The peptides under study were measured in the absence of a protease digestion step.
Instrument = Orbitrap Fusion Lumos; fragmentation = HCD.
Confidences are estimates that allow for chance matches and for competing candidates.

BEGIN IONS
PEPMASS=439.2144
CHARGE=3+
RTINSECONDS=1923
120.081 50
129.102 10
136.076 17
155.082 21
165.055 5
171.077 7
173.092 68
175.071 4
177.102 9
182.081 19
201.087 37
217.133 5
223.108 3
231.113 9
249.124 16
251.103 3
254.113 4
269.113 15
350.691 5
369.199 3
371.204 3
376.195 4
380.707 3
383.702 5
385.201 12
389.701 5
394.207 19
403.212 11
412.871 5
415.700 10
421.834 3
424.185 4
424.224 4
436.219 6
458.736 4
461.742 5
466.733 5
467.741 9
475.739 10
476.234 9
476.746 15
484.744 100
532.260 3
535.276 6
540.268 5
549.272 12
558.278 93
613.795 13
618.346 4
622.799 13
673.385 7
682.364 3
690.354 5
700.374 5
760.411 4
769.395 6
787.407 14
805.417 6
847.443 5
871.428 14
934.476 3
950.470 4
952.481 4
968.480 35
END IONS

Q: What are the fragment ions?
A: y1 +Y (182.081) | y2 +S (269.113) | y8 (871.428) | y8++ (436.219) | y9 +P (968.480) | y9++ (484.744) | y10++ +F (558.278) | y11++ +E (622.799) | b2 +AE (201.087) | y2-H2O (251.103) | y9-H2O (950.470) | y9-H2O++ (475.739) | y9-NH3++ (476.234) | y10-H2O++ (549.272) | y11-H2O++ (613.795) | a2 (173.092) | internal-SS (175.071) | F immonium (120.081) | Y immonium (136.076)

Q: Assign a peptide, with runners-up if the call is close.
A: AEFPSRGKSSSY
Assignment confidence: 99%